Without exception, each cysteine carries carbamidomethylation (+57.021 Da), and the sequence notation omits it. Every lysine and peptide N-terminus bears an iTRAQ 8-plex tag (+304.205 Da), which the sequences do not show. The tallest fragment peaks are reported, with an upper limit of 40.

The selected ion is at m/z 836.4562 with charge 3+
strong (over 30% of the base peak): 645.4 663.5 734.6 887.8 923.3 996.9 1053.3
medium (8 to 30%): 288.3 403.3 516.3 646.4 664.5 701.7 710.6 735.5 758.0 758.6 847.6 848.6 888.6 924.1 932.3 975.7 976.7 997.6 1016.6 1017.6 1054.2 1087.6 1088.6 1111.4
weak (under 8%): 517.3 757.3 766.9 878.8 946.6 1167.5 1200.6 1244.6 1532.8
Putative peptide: SGPVPGFQEDTLQLAFIDLR
Certainty: 0.90
Mods: only the fixed ones; Theoretical neutral mass: 2506.3374 Da; Precursor mass error: +3.7 ppm; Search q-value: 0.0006; Precursor neutral mass: 2506.347 Da
Marked peaks:
  288.3 y2
  403.3 y3
  516.3 y4
  663.5 y5
  734.6 y6
  847.6 y7
  975.7 y8
  932.3 y16++
  645.4 b4
  946.6 b7
  710.6 b11++
  1532.8 b12
  766.9 b12++
  887.8 b14++
  923.3 b15++
  996.9 b16++
  1053.3 b17++
  1167.5 b19++
  701.7 b11-H2O++
  758.0 b12-H2O++
  878.8 b14-H2O++
  517.3 y4 iso1
  664.5 y5 iso1
  735.5 y6 iso1
  848.6 y7 iso1
  976.7 y8 iso1

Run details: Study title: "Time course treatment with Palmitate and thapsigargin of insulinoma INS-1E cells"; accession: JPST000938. The sample was prepared from Rattus rattus. Sample conditions: material: INS-1E insulinoma cells; strain: INS-1E. The proteins underwent trypsin digestion. Precursors were fragmented using CID; instrument: LTQ Orbitrap Velos. Fragment masses are of low resolution, good to about 0.5 m/z.